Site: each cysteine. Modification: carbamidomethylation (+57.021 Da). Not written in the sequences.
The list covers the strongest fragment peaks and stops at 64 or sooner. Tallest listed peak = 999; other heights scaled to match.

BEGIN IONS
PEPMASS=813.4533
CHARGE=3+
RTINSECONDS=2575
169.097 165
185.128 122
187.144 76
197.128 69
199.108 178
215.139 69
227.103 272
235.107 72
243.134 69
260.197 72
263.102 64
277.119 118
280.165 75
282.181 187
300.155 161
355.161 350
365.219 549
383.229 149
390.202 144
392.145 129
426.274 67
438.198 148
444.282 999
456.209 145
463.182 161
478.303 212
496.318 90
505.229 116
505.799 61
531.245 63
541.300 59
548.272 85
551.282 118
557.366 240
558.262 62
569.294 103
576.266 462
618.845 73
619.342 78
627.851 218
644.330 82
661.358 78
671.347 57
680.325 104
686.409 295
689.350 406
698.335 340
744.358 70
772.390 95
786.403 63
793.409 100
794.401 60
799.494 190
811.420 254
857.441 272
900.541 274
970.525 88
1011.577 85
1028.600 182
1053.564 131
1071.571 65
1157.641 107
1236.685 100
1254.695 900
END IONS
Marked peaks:
* 260.197 = y2
* 444.282 = y4
* 557.366 = y5
* 686.409 = y6
* 799.494 = y7
* 900.541 = y8
* 1028.600 = y9
* 1157.641 = y10
* 1254.695 = y11
* 627.851 = y11++
* 185.128 = b2
* 300.155 = b3
* 576.266 = b5
* 689.350 = b6
* 786.403 = b7
* 857.441 = b8
* 970.525 = b9
* 1071.571 = b10
* 426.274 = y4-H2O
* 1011.577 = y9-NH3
* 505.799 = y9-H2O++
* 1236.685 = y11-H2O
* 618.845 = y11-H2O++
* 619.342 = y11-NH3++
* 671.347 = b6-H2O
* 1053.564 = b10-H2O
* 548.272 = a5
* 661.358 = a6
* 169.097 = PA internal
* 187.144 = IT-CO internal
* 197.128 = IT-H2O internal
* 199.108 = PE-CO internal
* 215.139 = IT internal
* 227.103 = PE internal
* 235.107 = DF-CO internal
* 243.134 = EL internal
* 263.102 = DF internal
* 277.119 = FE internal
* 282.181 = LPA internal
* 355.161 = PEQ internal
* 383.229 = PAIT internal
* 390.202 = FEL internal
* 392.145 = DFE internal
* 456.209 = PEQT internal
* 463.182 = ADFE internal
* 505.229 = DFEL internal
* 569.294 = PEQTI internal
* 698.335 = PEQTIE internal
Top candidate: IADFELPAITIPEQTIEIPSIK - 99%
Modifications: none; Precursor mass error: +1.0 ppm; Intensity explained: 81%; Backbone bonds with an ion: 17 of 21; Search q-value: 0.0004; Order not fixed by the main ion series: I1-A2, F4-E5, P19-S20, I21-K22

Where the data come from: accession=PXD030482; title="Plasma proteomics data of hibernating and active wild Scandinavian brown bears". Species sampled: Ursus arctos arctos. Sample conditions: material: blood plasma (EDTA); extract: 50K MWCO filter permeate. Proteolysis was carried out with trypsin. The instrument was Q Exactive HF, and the fragmentation method was HCD.